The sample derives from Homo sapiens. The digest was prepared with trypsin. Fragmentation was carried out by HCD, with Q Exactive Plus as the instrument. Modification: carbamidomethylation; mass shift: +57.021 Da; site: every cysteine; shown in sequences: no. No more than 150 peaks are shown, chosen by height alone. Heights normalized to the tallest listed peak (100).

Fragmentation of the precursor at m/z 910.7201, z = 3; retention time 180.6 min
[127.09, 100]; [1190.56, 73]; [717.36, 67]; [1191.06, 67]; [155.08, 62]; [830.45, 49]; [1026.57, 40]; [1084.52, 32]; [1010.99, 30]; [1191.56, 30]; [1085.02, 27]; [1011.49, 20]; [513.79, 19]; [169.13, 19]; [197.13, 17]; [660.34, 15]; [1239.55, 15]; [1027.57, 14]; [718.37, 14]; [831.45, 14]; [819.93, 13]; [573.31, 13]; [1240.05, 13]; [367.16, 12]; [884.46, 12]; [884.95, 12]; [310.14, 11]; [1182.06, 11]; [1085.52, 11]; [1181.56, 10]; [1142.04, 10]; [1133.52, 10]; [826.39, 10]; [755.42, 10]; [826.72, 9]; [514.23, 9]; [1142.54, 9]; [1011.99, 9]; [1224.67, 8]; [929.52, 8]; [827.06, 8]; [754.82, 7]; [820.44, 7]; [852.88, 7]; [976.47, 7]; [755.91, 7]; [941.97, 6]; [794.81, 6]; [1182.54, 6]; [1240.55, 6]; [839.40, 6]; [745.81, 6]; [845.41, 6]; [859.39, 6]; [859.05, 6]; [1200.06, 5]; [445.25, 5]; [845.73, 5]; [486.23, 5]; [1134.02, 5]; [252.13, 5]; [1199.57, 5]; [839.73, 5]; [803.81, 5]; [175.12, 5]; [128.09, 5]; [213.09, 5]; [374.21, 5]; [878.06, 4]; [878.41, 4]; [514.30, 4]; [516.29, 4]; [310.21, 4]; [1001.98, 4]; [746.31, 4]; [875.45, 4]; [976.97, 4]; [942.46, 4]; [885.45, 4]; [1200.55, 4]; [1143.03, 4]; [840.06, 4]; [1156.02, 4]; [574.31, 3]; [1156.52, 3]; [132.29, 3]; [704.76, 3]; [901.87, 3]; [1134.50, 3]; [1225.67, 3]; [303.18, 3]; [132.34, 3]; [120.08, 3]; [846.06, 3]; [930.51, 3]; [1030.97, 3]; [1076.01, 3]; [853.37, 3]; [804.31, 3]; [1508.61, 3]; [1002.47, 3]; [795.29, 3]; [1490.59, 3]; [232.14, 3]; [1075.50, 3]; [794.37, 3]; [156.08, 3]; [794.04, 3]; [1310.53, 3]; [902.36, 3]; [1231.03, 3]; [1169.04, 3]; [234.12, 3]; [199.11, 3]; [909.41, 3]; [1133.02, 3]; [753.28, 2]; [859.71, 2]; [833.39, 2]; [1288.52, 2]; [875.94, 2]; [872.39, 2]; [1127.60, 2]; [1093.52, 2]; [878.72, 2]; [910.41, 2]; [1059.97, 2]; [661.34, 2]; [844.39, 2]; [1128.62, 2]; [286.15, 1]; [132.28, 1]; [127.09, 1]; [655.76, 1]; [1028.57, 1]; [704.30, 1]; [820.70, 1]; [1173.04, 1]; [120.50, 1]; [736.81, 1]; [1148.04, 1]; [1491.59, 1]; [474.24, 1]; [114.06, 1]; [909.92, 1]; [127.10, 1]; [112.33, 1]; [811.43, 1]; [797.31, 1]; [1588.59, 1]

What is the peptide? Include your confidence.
{"GPPDFS(ph)S(ph)DEEREPTPVLGSGAAAAGR": "99%"}

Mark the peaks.
- 120.08: Imm-F
- 127.09: a2
- 128.09: a2 M+1
- 155.08: b2
- 156.08: b2 M+1
- 169.13: internal PV-CO
- 175.12: y1
- 197.13: internal PV
- 199.11: internal PT
- 213.09: internal PD
- 232.14: y2
- 234.12: b3-H2O
- 252.13: b3
- 286.15: y3-NH3
- 303.18: y3
- 310.14: internal PPD
- 310.21: internal PVL
- 367.16: b4
- 374.21: y4
- 445.25: y5
- 486.23: a5
- 513.79: y12 2+
- 514.23: b5
- 516.29: y6
- 573.31: y7
- 574.31: y7 M+1
- 660.34: y8
- 661.34: y8 M+1
- 704.76: b12-H3PO4 2+
- 717.36: y9
- 718.37: y9 M+1
- 753.28: b13-H3PO4 2+
- 755.42: y16 2+
- 755.91: y16 2+ M+1
- 803.81: b14-H3PO4 2+
- 804.31: b14-H3PO4 2+ M+1
- 819.93: y17 2+
- 820.44: y17 2+ M+1
- 830.45: y10
- 831.45: y10 M+1
- 875.45: y18-H2O 2+
- 875.94: y18-H2O 2+ M+1
- 878.06: precursor-H3PO4 3+
- 884.46: y18 2+
- 884.95: y18 2+ M+1
- 885.45: y18 2+ M+2
- 901.87: b16-H3PO4 2+
- 929.52: y11
- 941.97: y19 2+
- 976.47: y20-H3PO4 2+
- 976.97: y20-H3PO4 2+ M+1
- 1026.57: y12
- 1027.57: y12 M+1
- 1028.57: y12 M+2
- 1059.97: y21-H3PO4 2+
- 1133.52: y22-H3PO4 2+
- 1134.02: y22-H3PO4 2+ M+1
- 1224.67: y14
- 1225.67: y14 M+1
- 1239.55: y24-H3PO4 2+
- 1240.05: y24-H3PO4 2+ M+1
- 1240.55: y24-H3PO4 2+ M+2
- 1288.52: y24 2+

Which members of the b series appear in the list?
b2, b3, b4 and b5.

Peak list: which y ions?
y1, y2, y3, y4, y5, y6, y7, y8, y9, y10, y11, y12, y14, y16, y17, y18, y19 and y24.

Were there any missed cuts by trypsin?
Cleavage did not occur after R11; the total is 1.

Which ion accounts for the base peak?
That's a2 at m/z 127.09, in other words the first 2 residues (GP), charge 1+, minus CO.